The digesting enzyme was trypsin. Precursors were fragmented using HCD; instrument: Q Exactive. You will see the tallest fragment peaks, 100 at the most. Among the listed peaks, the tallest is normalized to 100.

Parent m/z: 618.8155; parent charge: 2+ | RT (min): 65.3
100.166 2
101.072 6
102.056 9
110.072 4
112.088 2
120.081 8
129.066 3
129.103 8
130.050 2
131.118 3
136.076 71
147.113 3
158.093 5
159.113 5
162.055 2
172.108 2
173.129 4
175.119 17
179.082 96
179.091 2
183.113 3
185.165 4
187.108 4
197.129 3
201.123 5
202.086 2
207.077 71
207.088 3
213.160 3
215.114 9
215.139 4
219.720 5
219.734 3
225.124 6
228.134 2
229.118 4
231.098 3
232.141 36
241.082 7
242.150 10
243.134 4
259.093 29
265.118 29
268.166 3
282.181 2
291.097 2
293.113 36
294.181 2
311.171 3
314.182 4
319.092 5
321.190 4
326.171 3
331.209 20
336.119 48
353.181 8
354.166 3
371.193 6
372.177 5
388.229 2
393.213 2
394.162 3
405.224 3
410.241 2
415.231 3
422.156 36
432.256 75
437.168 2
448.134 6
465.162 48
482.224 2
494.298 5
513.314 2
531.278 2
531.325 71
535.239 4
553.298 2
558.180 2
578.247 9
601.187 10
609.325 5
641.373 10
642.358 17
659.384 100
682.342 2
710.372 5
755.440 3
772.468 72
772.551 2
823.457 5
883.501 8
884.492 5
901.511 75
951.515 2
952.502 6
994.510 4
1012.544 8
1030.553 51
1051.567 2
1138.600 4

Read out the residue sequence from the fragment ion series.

For precursor m/z 618.8155 and charge 2+: neutral mass 1235.616 Da.

y ladder, read from the C-terminal end, beginning with water plus a proton (19.018):
y1 175.119: +156.101 = R
y2 232.141: +57.022 = G
y3 331.209: +99.068 = V
y4 432.256: +101.047 = T
y5 531.325: +99.069 = V
y6 659.384: +128.059 = Q
y7 772.468: +113.084 = L/I
y8 901.511: +129.043 = E
y9 1030.553: +129.042 = E
From the last y ion up to MH+: 206.07 = Y with the terminal +43.01

Reading the b ions from the N-terminus, with a proton (1.007) as the start:
b1 207.077: +206.070 = Y with the terminal +43.01
b2 336.119: +129.042 = E
b3 465.162: +129.043 = E
b4 578.247: +113.085 = L/I

We match the spectrum to [Carbamyl]-YEELQVTVGR, calculated mass 1235.615 Da. The ladders do not distinguish L from I.

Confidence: 90%
Marked peaks:
ion	m/z
y_1	175.119
y_2	232.141
y_3	331.209
y_4	432.256
y_5	531.325
y_6	659.384
y_7	772.468
y_8	901.511
y_9	1030.553
b_1	207.077
b_2	336.119
b_3	465.162
b_4	578.247
y_1-17	158.093
y_2-17	215.114
y_3-17	314.182
y_4-17	415.231
y_5-18	513.314
y_6-18	641.373
y_6-17	642.358
y_6-18(2+)	321.190
y_7-17	755.440
y_8-18	883.501
y_8-17	884.492
y_9-18	1012.544
a_1	179.082
a_3	437.168
VT-28 internal	173.129
VT-18 internal	183.113
VT internal	201.123
EL-28 internal	215.139
EL-18 internal	225.124
QV internal	228.134
EE-28 internal	231.098
EE-18 internal	241.082
LQ internal	242.150
EL internal	243.134
EE internal	259.093
ELQ-18 internal	353.181
EEL-18 internal	354.166
ELQ internal	371.193
EEL internal	372.177
Q immonium	101.072
E immonium	102.056
R-17 immonium	112.088
Y immonium	136.076